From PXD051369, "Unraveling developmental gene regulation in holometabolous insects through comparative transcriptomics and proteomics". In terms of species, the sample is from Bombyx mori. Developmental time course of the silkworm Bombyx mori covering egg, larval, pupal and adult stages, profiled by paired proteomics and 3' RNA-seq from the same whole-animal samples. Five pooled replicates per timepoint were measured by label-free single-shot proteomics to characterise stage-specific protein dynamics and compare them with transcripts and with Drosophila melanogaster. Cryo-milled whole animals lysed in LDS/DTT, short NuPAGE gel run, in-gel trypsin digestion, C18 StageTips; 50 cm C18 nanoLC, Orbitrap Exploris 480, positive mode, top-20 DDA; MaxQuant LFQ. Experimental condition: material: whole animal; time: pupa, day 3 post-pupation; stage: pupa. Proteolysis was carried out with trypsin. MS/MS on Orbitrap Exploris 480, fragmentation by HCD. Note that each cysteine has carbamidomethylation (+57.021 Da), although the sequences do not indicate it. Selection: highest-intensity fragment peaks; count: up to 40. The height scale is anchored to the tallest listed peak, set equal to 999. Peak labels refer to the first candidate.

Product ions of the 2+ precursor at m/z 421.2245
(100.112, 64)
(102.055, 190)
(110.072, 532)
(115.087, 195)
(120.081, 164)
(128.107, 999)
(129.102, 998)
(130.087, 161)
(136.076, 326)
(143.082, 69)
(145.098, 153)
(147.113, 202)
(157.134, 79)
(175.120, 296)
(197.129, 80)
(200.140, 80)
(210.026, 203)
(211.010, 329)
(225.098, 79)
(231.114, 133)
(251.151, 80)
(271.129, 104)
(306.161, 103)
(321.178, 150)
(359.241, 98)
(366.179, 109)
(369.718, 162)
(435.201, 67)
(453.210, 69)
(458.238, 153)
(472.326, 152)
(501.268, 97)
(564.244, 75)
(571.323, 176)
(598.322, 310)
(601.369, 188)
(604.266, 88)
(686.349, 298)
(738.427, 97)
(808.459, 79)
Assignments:
110.072 Imm-H
128.107 a1
129.102 y1-H2O
130.087 y1-NH3
147.113 y1
271.129 b2
321.178 y3
366.179 int DLH
453.210 int DLHS
458.238 y4
571.323 y5
686.349 y6
Ranking:
  [Acetyl]-IDLHSSK, 85%
  other, 15%
Modified residues: acetylation on the N-terminus
Calculated monoisotopic mass: 840.4341 Da
Precursor mass error: +0.4 ppm
Intensity explained: 49%
Cleavages seen: 5 of 6
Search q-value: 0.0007
Order not fixed by the main ion series: none